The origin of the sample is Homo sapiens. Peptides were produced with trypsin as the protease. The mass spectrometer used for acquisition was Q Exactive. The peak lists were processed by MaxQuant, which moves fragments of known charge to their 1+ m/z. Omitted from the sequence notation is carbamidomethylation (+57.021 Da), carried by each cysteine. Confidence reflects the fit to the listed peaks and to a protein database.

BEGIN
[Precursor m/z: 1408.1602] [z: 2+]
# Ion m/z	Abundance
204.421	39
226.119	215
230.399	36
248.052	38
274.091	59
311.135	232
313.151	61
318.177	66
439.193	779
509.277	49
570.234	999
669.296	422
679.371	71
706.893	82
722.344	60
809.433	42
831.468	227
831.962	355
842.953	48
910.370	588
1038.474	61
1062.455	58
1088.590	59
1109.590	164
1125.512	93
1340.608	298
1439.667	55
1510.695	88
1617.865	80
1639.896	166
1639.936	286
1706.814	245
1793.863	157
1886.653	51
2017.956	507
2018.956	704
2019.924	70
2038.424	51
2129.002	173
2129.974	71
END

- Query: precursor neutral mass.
  2814.306 Da, which is the difference m/z − 1.00728 multiplied by 2.

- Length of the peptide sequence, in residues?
  Length: 26 residues.

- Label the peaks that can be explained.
  318.18  y3
910.37  y8
1038.47  y9
1125.51  y10
1340.61  y12
1439.67  y13
1510.70  y14
1706.81  y16
1793.86  y17
2018.96  y19
311.14  b3
439.19  b4
570.23  b5
669.30  b6
2129.00  y20-H2O
2129.97  y20-NH3
226.12  int(QP)
313.15  int(PQS)

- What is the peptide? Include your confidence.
  (pyro)-QAQQMVQPQSPVAVSQSKPGCYDNGK
Posterior probability: 99%

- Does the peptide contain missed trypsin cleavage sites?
  No.

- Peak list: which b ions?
  b3, b4, b5 and b6.